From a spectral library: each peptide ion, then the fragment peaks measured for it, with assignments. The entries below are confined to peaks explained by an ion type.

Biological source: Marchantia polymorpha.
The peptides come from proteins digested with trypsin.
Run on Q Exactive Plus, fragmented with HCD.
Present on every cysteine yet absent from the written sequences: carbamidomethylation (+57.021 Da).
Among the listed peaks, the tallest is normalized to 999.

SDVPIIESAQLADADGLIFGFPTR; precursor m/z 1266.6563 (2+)
175.118 / 98 <y1>
183.148 / 312 <internal PI-CO>
211.143 / 514 <internal PI>
243.133 / 50 <internal IE>
302.135 / 124 <b3>
324.227 / 300 <internal PII>
356.191 / 62 <y3-NH3>
373.218 / 878 <y3>
399.185 / 311 <b4>
453.270 / 504 <internal PIIE>
484.276 / 105 <a5>
512.269 / 348 <b5>
520.285 / 107 <y4>
540.300 / 112 <internal PIIES>
577.307 / 549 <y5>
597.356 / 84 <a6>
607.342 / 43 <b6-H2O>
611.333 / 55 <internal PIIESA>
625.353 / 196 <b6>
724.374 / 709 <y6>
754.398 / 190 <b7>
837.457 / 338 <y7>
841.421 / 72 <b8>
894.450 / 110 <b9-H2O>
912.456 / 117 <b9>
950.536 / 68 <y8>
1007.566 / 531 <y9>
1040.524 / 146 <b10>
1107.579 / 103 <y21-NH3²⁺>
1122.592 / 259 <y10>
1153.601 / 126 <b11>
1193.630 / 340 <y11>
1308.654 / 605 <y12>
1379.691 / 999 <y13>
1492.774 / 604 <y14>
1603.809 / 127 <y15-NH3>
1620.835 / 356 <y15>
1691.871 / 214 <y16>
1778.899 / 440 <y17>
1907.943 / 378 <y18>
2021.040 / 134 <y19>
Reliability: almost certain

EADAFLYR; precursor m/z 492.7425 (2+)
102.055 / 348 <a1>
120.081 / 656 <imm. F>
136.075 / 838 <imm. Y>
158.092 / 90 <y1-NH3>
159.076 / 200 <internal AD-CO>
173.092 / 406 <a2>
175.118 / 653 <y1>
183.076 / 409 <b2-H2O>
187.071 / 138 <internal AD>
201.086 / 129 <b2>
298.103 / 500 <b3-H2O>
316.114 / 93 <b3>
321.155 / 169 <y2-NH3>
338.182 / 579 <y2>
369.140 / 434 <b4-H2O>
451.265 / 980 <y3>
598.333 / 999 <y4>
669.371 / 498 <y5>
784.398 / 587 <y6>
855.428 / 118 <y7>
Reliability: almost certain

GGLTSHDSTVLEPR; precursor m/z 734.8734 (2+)
110.071 / 229 <imm. H>
175.118 / 332 <y1>
225.098 / 153 <internal SH>
255.144 / 164 <y2-NH3>
272.170 / 999 <y2>
514.292 / 142 <y4>
527.266 / 401 <y9²⁺>
570.779 / 130 <y10²⁺>
621.305 / 421 <y11²⁺>
668.292 / 170 <b7>
725.864 / 387 <p-H2O²⁺>
801.442 / 293 <y7>
916.470 / 630 <y8>
1053.519 / 305 <y9>
1140.546 / 230 <y10>
1197.554 / 220 <b12>
Reliability: almost certain

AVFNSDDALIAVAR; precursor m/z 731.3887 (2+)
120.081 / 999 <imm. F>
143.117 / 690 <a2>
171.112 / 508 <b2>
175.119 / 134 <y1>
185.127 / 28 <internal AL>
202.081 / 50 <internal NS>
234.123 / 103 <internal FN-CO>
246.155 / 263 <y2>
262.118 / 345 <internal FN>
318.180 / 107 <b3>
345.224 / 164 <y3>
349.150 / 86 <internal FNS>
416.260 / 485 <y4>
432.135 / 23 <internal NSDD>
432.221 / 35 <b4>
464.174 / 32 <internal FNSD>
519.253 / 30 <b5>
529.344 / 443 <y5>
563.796 / 50 <y11-H2O²⁺>
564.290 / 32 <y11-NH3²⁺>
572.801 / 27 <y11²⁺>
637.326 / 82 <y12-H2O²⁺>
637.821 / 97 <y12-NH3²⁺>
642.427 / 332 <y6>
646.328 / 30 <y12²⁺>
713.464 / 315 <y7>
828.491 / 326 <y8>
943.519 / 431 <y9>
1012.538 / 58 <y10-H2O>
1030.548 / 800 <y10>
1126.574 / 31 <y11-H2O>
1127.566 / 136 <y11-NH3>
1144.592 / 674 <y11>
1274.631 / 125 <y12-NH3>
1291.661 / 396 <y12>
Reliability: almost certain

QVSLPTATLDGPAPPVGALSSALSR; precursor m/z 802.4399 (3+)
155.081 / 18 <internal GP>
175.118 / 17 <y1>
183.112 / 13 <internal SL-H2O>
200.139 / 29 <a2>
201.123 / 15 <internal SL>
226.118 / 20 <internal GPA>
228.133 / 39 <b2>
262.151 / 16 <y2>
294.180 / 28 <internal PPV>
297.153 / 18 <b3-H2O>
315.165 / 15 <b3>
351.201 / 14 <internal PPVG>
371.191 / 18 <internal PTAT>
410.239 / 37 <b4-H2O>
411.226 / 12 <b4-NH3>
422.237 / 15 <y9-H2O²⁺>
428.251 / 18 <b4>
529.302 / 62 <y11²⁺>
533.300 / 18 <y5>
568.820 / 18 <y12-H2O²⁺>
577.828 / 999 <y12²⁺>
599.302 / 51 <internal PTATLD>
620.336 / 54 <y6>
661.873 / 15 <y14²⁺>
679.376 / 16 <b7-H2O>
690.384 / 24 <y15²⁺>
697.390 / 17 <b7>
733.417 / 30 <y7>
780.420 / 32 <b8-H2O>
798.430 / 20 <b8>
804.451 / 29 <y8>
861.475 / 100 <y9>
960.543 / 31 <y10>
989.533 / 17 <y21²⁺>
1008.524 / 11 <b10-H2O>
1057.596 / 142 <y11>
1065.546 / 33 <b11-H2O>
1083.561 / 39 <b11>
1154.648 / 319 <y12>
1225.685 / 19 <y13>
1233.644 / 38 <b13-H2O>
1234.632 / 12 <b13-NH3>
1251.656 / 38 <b13>
1322.735 / 32 <y14>
1379.763 / 19 <y15>
1494.785 / 17 <y16>
Reliability: almost certain

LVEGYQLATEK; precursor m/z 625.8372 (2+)
101.071 / 18 <imm. Q>
102.055 / 27 <imm. E>
129.102 / 43 <y1-H2O>
130.086 / 28 <y1-NH3>
136.075 / 99 <imm. Y>
147.112 / 69 <y1>
157.133 / 28 <internal LA-CO>
185.129 / 14 <internal LA>
185.164 / 999 <a2>
201.122 / 43 <internal VE-CO>
213.159 / 355 <b2>
229.117 / 44 <internal VE>
242.149 / 15 <internal QL>
258.144 / 26 <y2-H2O>
276.154 / 27 <y2>
286.140 / 15 <internal VEG>
292.128 / 26 <internal YQ>
332.124 / 22 <internal EGY-H2O>
342.201 / 27 <b3>
349.150 / 37 <internal GYQ>
350.132 / 19 <internal EGY>
377.202 / 113 <y3>
430.230 / 24 <y4-H2O>
448.239 / 150 <y4>
478.190 / 17 <internal EGYQ>
561.322 / 115 <y5>
672.352 / 38 <y6-NH3>
689.382 / 78 <y6>
852.445 / 56 <y7>
891.454 / 15 <y8-H2O>
909.463 / 280 <y8>
1020.497 / 109 <y9-H2O>
1038.507 / 636 <y9>
1137.581 / 66 <y10>
Reliability: almost certain